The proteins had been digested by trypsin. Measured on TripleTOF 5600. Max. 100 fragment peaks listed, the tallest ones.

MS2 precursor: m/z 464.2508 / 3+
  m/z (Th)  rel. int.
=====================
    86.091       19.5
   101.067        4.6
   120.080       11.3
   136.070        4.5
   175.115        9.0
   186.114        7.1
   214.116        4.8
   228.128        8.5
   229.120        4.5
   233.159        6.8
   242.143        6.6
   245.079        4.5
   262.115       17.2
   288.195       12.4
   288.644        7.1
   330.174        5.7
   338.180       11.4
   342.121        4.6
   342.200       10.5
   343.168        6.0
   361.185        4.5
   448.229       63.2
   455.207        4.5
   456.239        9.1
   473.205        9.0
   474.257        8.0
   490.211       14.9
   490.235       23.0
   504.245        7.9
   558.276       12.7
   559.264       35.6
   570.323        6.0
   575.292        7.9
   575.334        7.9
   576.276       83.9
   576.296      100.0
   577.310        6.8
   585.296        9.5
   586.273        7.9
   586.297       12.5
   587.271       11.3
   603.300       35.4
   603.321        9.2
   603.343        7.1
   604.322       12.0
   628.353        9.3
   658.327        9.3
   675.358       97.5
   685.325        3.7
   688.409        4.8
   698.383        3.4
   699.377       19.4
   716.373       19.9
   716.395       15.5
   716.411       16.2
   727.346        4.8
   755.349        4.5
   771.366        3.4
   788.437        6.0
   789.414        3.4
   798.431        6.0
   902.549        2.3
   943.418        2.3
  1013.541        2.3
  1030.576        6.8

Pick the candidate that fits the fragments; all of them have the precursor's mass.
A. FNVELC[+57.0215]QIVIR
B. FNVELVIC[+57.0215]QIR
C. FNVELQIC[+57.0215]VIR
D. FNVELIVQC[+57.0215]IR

FNVELIVQC[+57.0215]IR, candidate D. Series b and y, matched ions: 6 for A, 8 for B, 6 for C and 12 for D.

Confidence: very strong
Fragment annotation:
  120.080 imm. F
  175.115 y1
  214.116 internal NV
  262.115 b2
  288.644 y4(2+)
  338.180 y5(2+)
  342.200 internal VEL
  361.185 b3
  448.229 y3
  473.205 b4-NH3
  490.235 b4
  558.276 y4-H2O
  559.264 y4-NH3
  576.296 y4
  585.296 b5-H2O
  586.297 b5-NH3
  603.321 b5
  658.327 y5-NH3
  675.358 y5
  698.383 b6-H2O
  699.377 b6-NH3
  716.395 b6
  788.437 y6
  798.431 b7-NH3
  1013.541 y8-NH3
  1030.576 y8